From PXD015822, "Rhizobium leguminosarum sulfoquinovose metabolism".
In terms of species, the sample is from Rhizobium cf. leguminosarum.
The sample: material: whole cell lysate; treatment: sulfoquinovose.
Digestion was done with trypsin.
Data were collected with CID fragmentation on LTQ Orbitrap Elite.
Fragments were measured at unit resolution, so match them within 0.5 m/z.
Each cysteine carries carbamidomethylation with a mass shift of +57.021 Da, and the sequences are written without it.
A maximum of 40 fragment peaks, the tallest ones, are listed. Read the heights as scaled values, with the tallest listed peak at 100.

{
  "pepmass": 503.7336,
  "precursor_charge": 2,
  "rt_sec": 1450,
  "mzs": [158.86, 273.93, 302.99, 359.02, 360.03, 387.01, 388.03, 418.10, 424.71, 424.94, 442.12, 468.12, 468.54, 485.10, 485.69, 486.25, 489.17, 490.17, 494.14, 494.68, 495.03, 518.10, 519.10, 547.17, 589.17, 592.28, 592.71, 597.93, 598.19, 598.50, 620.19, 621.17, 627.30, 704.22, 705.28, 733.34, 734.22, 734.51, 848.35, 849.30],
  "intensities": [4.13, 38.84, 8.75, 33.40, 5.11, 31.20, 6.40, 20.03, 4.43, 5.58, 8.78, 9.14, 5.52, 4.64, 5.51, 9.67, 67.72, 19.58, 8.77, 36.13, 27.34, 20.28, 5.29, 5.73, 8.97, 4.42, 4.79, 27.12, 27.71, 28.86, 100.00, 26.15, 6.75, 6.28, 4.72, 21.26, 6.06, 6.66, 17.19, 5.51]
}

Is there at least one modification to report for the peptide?
None.

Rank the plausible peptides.
TGDIMADGAR
Confidence in the match: 99%

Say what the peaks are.
158.86: b(2)
273.93: b(3)
302.99: y(3)
359.02: a(4)
387.01: b(4)
388.03: b(4) isotope
418.10: y(4)
424.71: y(8)^2
489.17: y(5)
490.17: y(5) isotope
494.68: precursor-H2O^2
518.10: b(5)
519.10: b(5) isotope
589.17: b(6)
620.19: y(6)
621.17: y(6) isotope
704.22: b(7)
733.34: y(7)
734.22: y(7) isotope
848.35: y(8)
849.30: y(8) isotope

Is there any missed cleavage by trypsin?
No.

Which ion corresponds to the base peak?
m/z 620.19 corresponds to y(6), i.e. the last 6 residues (MADGAR), charge 1+.

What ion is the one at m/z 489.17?
m/z 489.17, ion y(5), the last 5 residues (ADGAR), charge 1+.